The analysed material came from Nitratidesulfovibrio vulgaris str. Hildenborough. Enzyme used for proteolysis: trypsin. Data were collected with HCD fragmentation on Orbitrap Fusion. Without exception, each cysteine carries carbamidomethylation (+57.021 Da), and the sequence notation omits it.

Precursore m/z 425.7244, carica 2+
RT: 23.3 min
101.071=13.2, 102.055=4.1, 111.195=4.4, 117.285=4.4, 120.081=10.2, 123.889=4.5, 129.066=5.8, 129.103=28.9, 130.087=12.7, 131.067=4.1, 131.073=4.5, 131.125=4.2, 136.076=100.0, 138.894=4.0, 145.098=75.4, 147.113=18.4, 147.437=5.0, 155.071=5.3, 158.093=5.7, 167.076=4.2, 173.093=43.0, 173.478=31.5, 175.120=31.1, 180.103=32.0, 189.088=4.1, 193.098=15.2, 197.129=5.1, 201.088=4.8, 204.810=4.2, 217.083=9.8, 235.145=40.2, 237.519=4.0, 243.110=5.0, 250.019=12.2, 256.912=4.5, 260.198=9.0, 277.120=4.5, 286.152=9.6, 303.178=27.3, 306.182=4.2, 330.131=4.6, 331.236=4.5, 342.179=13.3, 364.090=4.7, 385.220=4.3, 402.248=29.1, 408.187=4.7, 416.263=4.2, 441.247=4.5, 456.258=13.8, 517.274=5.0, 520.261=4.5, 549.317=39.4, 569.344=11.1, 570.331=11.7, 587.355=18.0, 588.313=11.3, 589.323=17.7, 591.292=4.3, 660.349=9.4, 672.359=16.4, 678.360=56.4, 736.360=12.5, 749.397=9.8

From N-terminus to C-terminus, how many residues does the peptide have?
The peptide has 8 residues.

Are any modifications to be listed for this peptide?
No, none to report.

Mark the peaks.
102.055 immonium E; 120.081 immonium F; 145.098 a2; 158.093 y1-NH3; 173.093 b2; 175.120 y1; 286.152 y3-NH3; 303.178 y3; 385.220 y4-NH3; 402.248 y4; 549.317 y5; 660.349 y6-H2O; 678.360 y6; 749.397 y7

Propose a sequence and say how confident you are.
#1 TAEFVGAR (99%)

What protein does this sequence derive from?
histidine kinase (DVU_3062, Q726P4), residues 249 to 256.

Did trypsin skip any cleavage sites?
None present.